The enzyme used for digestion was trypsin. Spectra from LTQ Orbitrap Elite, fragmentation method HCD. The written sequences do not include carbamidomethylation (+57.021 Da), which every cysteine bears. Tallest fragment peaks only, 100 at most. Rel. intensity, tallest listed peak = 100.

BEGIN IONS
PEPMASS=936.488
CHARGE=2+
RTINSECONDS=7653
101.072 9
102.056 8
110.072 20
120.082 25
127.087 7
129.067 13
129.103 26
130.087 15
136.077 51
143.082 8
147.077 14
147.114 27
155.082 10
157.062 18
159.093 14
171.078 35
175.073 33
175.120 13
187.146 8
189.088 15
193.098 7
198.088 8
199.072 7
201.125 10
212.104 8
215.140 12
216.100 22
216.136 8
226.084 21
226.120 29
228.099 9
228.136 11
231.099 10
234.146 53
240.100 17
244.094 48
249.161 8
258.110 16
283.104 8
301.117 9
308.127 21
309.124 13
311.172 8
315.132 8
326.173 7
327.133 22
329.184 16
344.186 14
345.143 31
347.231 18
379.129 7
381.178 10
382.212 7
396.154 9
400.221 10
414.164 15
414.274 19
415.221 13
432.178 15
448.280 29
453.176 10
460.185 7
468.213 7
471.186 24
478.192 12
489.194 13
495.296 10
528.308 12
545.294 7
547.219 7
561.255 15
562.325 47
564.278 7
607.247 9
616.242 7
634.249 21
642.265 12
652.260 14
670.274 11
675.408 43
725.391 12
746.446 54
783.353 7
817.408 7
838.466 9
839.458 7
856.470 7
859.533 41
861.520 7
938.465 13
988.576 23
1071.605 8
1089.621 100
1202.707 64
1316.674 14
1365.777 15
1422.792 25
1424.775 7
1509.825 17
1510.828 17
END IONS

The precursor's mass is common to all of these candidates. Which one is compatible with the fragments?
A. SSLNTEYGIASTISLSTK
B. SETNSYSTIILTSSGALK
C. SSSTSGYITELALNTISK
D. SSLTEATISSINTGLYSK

Result: C, SSSTSGYITELALNTISK.

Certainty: near certain
Peak assignments: 102.056: Imm-E; 129.103: y1-H2O; 130.087: y1-NH3; 136.077: Imm-Y; 147.077: a2; 147.114: y1; 157.062: b2-H2O; 171.078: int ST-H2O; 175.073: b2; 187.146: int IT-CO; 189.088: int ST; 198.088: int NT-H2O; 201.125: int IS; 215.140: int IT; 216.100: int NT; 216.136: y2-H2O; 228.136: int LN; 231.099: int TE; 234.146: y2; 244.094: b3-H2O; 308.127: int SGY; 311.172: int LNT-H2O; 326.173: int ITE-H2O; 329.184: int LNT; 344.186: int ITE; 345.143: b4-H2O; 347.231: y3; 400.221: int ALNT; 415.221: int TELA; 432.178: b5-H2O; 448.280: y4; 489.194: b6-H2O; 545.294: y5-NH3; 562.325: y5; 652.260: b7-H2O; 670.274: b7; 675.408: y6; 746.446: y7; 783.353: b8; 859.533: y8; 988.576: y9; 1071.605: y10-H2O; 1089.621: y10; 1202.707: y11; 1365.777: y12; 1422.792: y13; 1509.825: y14; 1510.828: y14 iso1